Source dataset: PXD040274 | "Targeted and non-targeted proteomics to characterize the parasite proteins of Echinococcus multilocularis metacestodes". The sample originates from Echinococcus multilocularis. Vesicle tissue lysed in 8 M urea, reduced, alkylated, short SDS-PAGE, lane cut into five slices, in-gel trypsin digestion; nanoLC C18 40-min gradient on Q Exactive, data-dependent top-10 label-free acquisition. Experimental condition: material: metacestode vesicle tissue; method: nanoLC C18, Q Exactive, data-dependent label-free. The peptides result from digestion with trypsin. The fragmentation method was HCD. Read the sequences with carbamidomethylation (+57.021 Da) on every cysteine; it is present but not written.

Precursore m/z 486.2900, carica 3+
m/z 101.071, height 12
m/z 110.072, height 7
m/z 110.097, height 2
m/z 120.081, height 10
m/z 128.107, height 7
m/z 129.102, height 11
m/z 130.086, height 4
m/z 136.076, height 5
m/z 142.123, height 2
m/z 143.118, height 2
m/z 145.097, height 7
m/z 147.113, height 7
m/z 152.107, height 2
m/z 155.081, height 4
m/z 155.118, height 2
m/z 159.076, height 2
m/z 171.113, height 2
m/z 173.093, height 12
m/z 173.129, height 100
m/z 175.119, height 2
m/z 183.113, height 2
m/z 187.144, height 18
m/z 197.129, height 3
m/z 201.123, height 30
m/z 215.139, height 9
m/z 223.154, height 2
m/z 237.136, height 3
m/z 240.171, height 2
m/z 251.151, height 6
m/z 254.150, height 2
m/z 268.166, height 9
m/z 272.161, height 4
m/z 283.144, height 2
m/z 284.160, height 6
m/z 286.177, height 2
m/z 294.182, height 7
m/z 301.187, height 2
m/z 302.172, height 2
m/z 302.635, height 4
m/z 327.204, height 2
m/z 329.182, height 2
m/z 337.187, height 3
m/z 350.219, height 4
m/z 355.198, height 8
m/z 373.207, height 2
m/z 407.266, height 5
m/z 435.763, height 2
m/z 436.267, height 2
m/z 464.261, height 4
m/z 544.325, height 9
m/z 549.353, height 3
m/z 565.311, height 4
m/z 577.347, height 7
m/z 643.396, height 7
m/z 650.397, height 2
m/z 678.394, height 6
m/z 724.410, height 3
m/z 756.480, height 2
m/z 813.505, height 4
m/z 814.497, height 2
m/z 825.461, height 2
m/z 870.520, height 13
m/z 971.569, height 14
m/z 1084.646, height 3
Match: TVATLTGGIVHLFK (99%)
Molecular formula: C68H113N17O18 | Theoretical neutral mass: 1455.8449 Da | Error: +2.2 ppm | Backbone bonds with an ion: 12 of 13 | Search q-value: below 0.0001 | Source protein: Dihydrolipoyl dehydrogenase (EmuJ_000870200, A0A068Y997) | Taxon: Echinococcus multilocularis | Order not shown by the fragments: T1-V2
Labelled peaks:
- y1, 147.113
- y2, 294.182
- y3, 407.266
- y4, 544.325
- y5, 643.396
- y6, 756.480
- y7, 813.505
- y8, 870.520
- y8++, 435.763
- y9, 971.569
- y10, 1084.646
- b2, 201.123
- b3, 272.161
- b4, 373.207
- y1-H2O, 129.102
- y1-NH3, 130.086
- b2-H2O, 183.113
- b3-H2O, 254.150
- b4-H2O, 355.198
- a2, 173.129
- internal VA-CO, 143.118
- internal AT-CO, 145.097
- internal AT-H2O, 155.081
- internal TG, 159.076
- internal VA, 171.113
- internal AT, 173.093
- internal TL-CO, 187.144
- internal TL-H2O, 197.129
- internal TL, 215.139
- internal HL-CO, 223.154
- internal VH, 237.136
- internal HL, 251.151
- internal ATL-H2O, 268.166
- internal ATL, 286.177
- internal GGIV, 327.204
- internal LTGG, 329.182
- internal IVH, 350.219
- imm H, 110.072
- imm F, 120.081